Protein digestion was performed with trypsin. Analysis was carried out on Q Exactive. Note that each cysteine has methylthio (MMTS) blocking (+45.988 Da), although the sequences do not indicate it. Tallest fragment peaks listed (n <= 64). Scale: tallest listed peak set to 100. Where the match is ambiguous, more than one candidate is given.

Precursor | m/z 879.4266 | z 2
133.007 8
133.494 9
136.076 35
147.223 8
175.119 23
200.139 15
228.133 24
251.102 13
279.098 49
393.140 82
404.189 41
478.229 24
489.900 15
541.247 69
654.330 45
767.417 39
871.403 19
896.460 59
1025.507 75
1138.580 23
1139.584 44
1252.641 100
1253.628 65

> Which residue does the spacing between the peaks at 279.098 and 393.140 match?
The residue mass of asparagine (N) is 114.043, which matches the gap of 114.042.

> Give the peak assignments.
175.119 y1 +R; 404.189 y3 +ND; 541.247 y4 +H; 654.330 y5 +I; 767.417 y6 +I; 896.460 y7 +E; 1025.507 y8 +E; 1138.580 y9 +L; 1252.641 y10 +N; 279.098 b2 +YD; 393.140 b3 +N; 251.102 a2; 200.139 int. NI-CO; 228.133 int. NI; 136.076 imm Y

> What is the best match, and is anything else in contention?
YDNINLEEIIHNDR [0.99]